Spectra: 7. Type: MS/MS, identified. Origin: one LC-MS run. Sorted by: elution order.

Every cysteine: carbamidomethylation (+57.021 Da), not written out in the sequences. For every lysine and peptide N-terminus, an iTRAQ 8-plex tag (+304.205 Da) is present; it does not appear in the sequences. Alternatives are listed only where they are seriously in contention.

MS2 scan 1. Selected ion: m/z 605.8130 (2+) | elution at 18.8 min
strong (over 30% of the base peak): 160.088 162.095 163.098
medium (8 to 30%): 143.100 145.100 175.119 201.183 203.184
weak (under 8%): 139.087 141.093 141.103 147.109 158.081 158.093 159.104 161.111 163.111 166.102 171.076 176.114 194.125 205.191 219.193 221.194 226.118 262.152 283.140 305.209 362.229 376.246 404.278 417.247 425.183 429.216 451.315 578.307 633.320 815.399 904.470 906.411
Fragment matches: y1-NH3 (158.093), y1 (175.119), b1 (376.246), y3 (417.247), b3 (578.307), y5 (633.320)
Ranking:
#1 ASDSELER (0.90)
Modifications: only the fixed ones | Formula: C42[13C]7H83N14[15N]O20 | Explained intensity: 8% | Source protein: Plectin (PLEC, Q15149)

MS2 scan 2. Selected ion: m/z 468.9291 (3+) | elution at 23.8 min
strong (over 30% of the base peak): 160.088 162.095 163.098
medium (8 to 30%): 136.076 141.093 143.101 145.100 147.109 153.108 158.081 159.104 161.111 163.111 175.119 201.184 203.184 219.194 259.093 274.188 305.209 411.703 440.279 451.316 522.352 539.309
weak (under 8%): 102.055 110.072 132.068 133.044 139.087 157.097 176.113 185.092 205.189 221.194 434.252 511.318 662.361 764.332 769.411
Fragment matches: C(cam) immonium (133.044), Y immonium (136.076), a1 (440.279), y1 (451.316), a2 (511.318), y2 (522.352), b2 (539.309), y4 (769.411)
Ranking:
#1 YAPSCAK (0.90)
Modifications: only the fixed ones | Formula: C48[13C]14H101N15[15N]2O17S | Explained intensity: 16% | Source protein: PDZ and LIM domain protein 7 (PDLIM7, Q9NR12)

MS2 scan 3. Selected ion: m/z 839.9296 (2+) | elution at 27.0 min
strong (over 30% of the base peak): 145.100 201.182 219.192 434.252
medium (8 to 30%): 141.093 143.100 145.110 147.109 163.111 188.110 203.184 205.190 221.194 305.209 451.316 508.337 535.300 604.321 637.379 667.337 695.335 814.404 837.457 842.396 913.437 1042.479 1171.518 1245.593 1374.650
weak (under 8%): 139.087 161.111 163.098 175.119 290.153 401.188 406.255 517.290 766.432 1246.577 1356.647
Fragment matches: intact tag (305.209), a1 (406.255), b1 (434.252), y1 (451.316), y2 (508.337), b2-H2O (517.290), b2 (535.300), y3 (637.379), a3 (667.337), b3 (695.335), a4 (814.404), y5 (837.457), b4 (842.396), b5 (913.437), b6 (1042.479), b7 (1171.518), y8 (1245.593)
Ranking:
#1 ETCFAEEGK (0.99)
Modifications: only the fixed ones | Formula: C58[13C]14H115N17[15N]2O24S | Explained intensity: 41% | Source protein: Albumin (ALB, P02768)

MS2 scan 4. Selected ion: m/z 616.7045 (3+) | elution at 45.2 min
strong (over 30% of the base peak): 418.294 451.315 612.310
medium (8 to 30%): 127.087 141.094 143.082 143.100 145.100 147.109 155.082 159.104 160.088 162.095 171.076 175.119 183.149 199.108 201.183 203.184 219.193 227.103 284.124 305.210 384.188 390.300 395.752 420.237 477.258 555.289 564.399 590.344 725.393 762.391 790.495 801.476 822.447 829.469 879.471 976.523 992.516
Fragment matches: internal GPE (284.124), intact tag (305.210), internal PTGQ (384.188), a1 (390.300), y4(2+) (395.752), b1 (418.294), y1 (451.315), y2 (564.399), y4 (790.495), b5 (801.476)
Ranking:
#1 LPTGQISGPEIK (0.90)
Modifications: only the fixed ones | Formula: C69[13C]14H142N20[15N]2O24 | Explained intensity: 35% | Source protein: Neuroblast differentiation-associated protein AHNAK (AHNAK, Q09666)

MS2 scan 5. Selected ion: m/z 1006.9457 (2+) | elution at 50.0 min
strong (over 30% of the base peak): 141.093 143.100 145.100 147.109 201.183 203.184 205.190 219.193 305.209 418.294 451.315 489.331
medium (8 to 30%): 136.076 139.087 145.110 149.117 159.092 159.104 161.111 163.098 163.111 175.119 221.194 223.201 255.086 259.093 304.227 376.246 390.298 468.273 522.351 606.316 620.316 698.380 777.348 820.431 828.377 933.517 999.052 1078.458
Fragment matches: W immonium (159.092), y1 (175.119), b2 (606.316), y7 (777.348), y9 (1078.458)
Ranking:
#1 WDVDDWDNENSSAR (0.90)
Modifications: only the fixed ones | Formula: C78[13C]7H121N24[15N]O32 | Explained intensity: 10% | Source protein: Spectrin beta chain, non-erythrocytic 1 (SPTBN1, Q01082)

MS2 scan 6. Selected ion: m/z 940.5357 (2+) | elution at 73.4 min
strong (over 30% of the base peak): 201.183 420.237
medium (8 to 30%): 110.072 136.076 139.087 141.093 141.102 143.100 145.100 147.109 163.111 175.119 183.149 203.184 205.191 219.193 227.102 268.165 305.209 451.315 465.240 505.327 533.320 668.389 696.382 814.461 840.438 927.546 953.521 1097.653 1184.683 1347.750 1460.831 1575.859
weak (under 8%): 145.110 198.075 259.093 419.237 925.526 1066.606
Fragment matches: Y immonium (136.076), y1 (175.119), internal IGP (268.165), b1 (420.237), a2 (505.327), b2 (533.320), a3 (668.389), b3 (696.382), y7 (814.461), b5 (840.438), a6 (925.526), y8 (927.546), b6 (953.521), b7 (1066.606), y10 (1097.653), y11 (1184.683), y12 (1347.750), y13 (1460.831)
Ranking:
#1 DLYSGLIGPLIVCR (0.99)
Modifications: only the fixed ones | Formula: C78[13C]7H142N21[15N]O23S | Explained intensity: 54% | Source protein: Ceruloplasmin (CP, P00450)

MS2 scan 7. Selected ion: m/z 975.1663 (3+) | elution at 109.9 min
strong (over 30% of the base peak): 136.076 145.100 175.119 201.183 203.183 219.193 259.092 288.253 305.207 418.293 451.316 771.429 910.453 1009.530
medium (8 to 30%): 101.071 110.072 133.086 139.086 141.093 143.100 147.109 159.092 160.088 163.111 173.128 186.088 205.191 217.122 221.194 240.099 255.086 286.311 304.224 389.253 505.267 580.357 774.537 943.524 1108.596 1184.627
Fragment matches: Q immonium (101.071), y1 (175.119), y3 (389.253), y7 (771.429), b5 (910.453), y9 (943.524), b6 (1009.530), b7 (1108.596)
Ranking:
#1 EFSNQVVGQVNVEMDATPGIDLTR (0.90)
Modifications: only the fixed ones | Formula: C118[13C]7H203N34[15N]O43S | Explained intensity: 22% | Source protein: Keratin, type I cytoskeletal 13 (KRT13, P13646)

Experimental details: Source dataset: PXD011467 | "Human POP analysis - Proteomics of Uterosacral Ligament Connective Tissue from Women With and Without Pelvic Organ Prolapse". The sample was sourced from Homo sapiens. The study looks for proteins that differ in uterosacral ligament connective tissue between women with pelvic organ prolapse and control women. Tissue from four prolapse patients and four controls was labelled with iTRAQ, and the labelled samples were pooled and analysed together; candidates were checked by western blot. Tissue ground in liquid nitrogen, extracted in SDS/DTT/Tris buffer at 95 °C with sonication, tryptic digestion, iTRAQ labelling, LC-MS/MS on a Q Exactive. Experimental condition: material: uterosacral ligament connective tissue. Digestion protease: trypsin. Tandem mass spectra were obtained on Q Exactive.